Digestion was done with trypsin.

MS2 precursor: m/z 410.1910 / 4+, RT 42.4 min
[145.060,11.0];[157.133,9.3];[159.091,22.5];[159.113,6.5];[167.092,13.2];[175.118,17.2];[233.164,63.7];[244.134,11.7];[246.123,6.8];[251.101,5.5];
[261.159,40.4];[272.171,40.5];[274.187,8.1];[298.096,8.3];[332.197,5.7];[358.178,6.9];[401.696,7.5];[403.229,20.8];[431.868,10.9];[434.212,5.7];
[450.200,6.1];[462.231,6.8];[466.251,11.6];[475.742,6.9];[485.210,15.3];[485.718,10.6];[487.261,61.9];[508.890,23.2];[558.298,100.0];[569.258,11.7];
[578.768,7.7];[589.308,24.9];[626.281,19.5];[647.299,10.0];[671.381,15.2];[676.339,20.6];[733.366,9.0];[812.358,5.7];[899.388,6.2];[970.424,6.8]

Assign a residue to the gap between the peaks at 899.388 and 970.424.
Observed difference: 71.036. Matching residue: alanine (A). Residue mass: 71.037.

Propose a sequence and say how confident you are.
LAC[Carbamidomethyl]HSVASWC[Carbamidomethyl]H[Carbamidomethyl]PR
Reliability: 0.90

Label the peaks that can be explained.
a2 at 157.133 | imm W at 159.091 | y1 at 175.118 | y2 at 272.171 | y10^3 at 431.868 | y6^2 at 450.200 | y3 at 466.251 | y11^3 at 485.210 | y7^2 at 485.718 | y12^3 at 508.890 | y9^2 at 578.768 | y4 at 626.281 | y10^2 at 647.299 | y5 at 812.358 | y6 at 899.388 | y7 at 970.424

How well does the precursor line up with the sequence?
m/z calculated: 410.1911. Resulting error: -0.1 ppm.

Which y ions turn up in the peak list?
y1, y2, y3, y4, y5, y6, y7, y9, y10, y11 and y12.

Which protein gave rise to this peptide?
Transducin/WD40 repeat-like superfamily protein (TWD40-2, F4KIH8), residues 310 to 322 (shared; other genes: 6).

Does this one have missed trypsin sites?
No.